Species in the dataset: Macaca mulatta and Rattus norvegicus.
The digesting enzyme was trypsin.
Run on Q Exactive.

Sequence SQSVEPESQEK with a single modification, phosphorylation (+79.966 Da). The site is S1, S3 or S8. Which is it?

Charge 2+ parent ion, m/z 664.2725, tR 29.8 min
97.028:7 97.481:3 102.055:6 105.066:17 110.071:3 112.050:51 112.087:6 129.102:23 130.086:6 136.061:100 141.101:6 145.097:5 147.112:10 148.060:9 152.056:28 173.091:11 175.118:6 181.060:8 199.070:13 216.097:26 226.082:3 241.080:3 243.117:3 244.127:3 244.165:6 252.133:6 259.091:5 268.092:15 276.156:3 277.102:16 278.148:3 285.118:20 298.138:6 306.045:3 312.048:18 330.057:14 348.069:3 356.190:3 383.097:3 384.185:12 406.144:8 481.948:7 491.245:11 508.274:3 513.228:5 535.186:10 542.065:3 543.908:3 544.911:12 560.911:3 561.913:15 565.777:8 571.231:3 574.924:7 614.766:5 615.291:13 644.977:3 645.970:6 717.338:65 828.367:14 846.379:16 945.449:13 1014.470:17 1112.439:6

The modification resides on S3; written in full, SQS[Phospho]VEPESQEK. b2 at 216.097 and y9 at 1112.439 will fit S3 but will not fit S1. y6 at 717.338, y7 at 846.379 and y8 at 945.449 can be explained by S3 but not by S8.

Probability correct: 0.99
Peak annotations: E immonium at 102.06; y1-H2O at 129.10; y1-NH3 at 130.09; y1 at 147.11; b2-NH3 at 199.07; b2 at 216.10; y2 at 276.16; b3-H3PO4 at 285.12; b3 at 383.10; b4-H3PO4 at 384.19; y4 at 491.25; b5-H3PO4 at 513.23; int(PESQE) at 571.23; y6 at 717.34; y7-H2O at 828.37; y7 at 846.38; y8 at 945.45; y9-H3PO4 at 1014.47; y9 at 1112.44